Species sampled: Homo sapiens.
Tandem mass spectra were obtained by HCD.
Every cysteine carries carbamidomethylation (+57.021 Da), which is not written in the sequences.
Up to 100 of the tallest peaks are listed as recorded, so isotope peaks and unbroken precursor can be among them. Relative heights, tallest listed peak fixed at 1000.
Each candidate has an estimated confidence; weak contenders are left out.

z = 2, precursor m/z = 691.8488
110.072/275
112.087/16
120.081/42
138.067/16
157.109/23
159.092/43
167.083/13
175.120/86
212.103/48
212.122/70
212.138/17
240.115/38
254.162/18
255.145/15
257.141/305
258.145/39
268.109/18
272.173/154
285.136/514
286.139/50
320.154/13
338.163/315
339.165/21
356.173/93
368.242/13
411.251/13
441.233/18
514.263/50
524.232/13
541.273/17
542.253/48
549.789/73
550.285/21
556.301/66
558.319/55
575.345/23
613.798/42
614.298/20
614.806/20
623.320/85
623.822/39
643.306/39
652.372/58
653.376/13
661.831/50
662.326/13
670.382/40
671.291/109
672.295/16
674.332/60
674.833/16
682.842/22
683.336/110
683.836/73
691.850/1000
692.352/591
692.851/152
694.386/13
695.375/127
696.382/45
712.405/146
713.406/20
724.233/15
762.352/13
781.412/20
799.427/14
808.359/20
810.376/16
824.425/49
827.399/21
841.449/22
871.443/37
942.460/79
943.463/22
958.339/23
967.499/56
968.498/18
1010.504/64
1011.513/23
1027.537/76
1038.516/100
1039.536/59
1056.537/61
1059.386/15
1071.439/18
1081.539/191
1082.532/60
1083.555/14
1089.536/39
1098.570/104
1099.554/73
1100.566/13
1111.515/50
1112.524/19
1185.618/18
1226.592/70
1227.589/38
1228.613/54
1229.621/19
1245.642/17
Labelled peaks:
- 691.850: p++
- 692.352: p++ iso1
- 285.136: b2
- 338.163: b3-H2O
- 257.141: a2
- 110.072: imm H
- 1081.539: y8-NH3
- 272.173: y2
- 692.851: p++ iso2
- 712.405: y5
- 695.375: y5-NH3
- 683.336: p-NH3++
- 671.291: b5
- 1098.570: y8
- 356.173: b3
- 175.120: y1
- 623.320: y9++
- 1027.537: y7
- 549.789: y8++
- 683.836: p-NH3++ iso1
- 1010.504: y7-NH3
- 558.319: y4-NH3
- 1228.613: y9-NH3
- 286.139: b2 iso1
- 514.263: y7++
- 1111.515: b8
- 824.425: y6-NH3
- 542.253: b4
- 696.382: y5-NH3 iso1
- 159.092: imm W
- 120.081: imm F
- 623.822: y9++ iso1
- 258.145: a2 iso1
- 643.306: a5
- 157.109: y1-H2O
- 575.345: y4
- 1011.513: y7-NH3 iso1
- 682.842: p-H2O++
- 841.449: y6
- 339.165: b3-H2O iso1
- 713.406: y5 iso1
- 808.359: b6
- 1229.621: y9-NH3 iso1
- 1112.524: b8 iso1
- 254.162: y2-H2O
- 541.273: y8-NH3++
- 1245.642: y9
- 672.295: b5 iso1
- 112.087: imm R-NH3
- 255.145: y2-NH3
- 411.251: y3-NH3
Candidate peptides:
* HFAWEHFRPR 99%
Modified residues: none; Monoisotopic mass: 1381.6792 Da; Precursor error: +2.8 ppm; Matched intensity: 77%; Protein match: Opioid growth factor receptor (OGFR, Q9NZT2); Protein positions: 272-281; Organism: Homo sapiens; Neutral mass: 1381.683 Da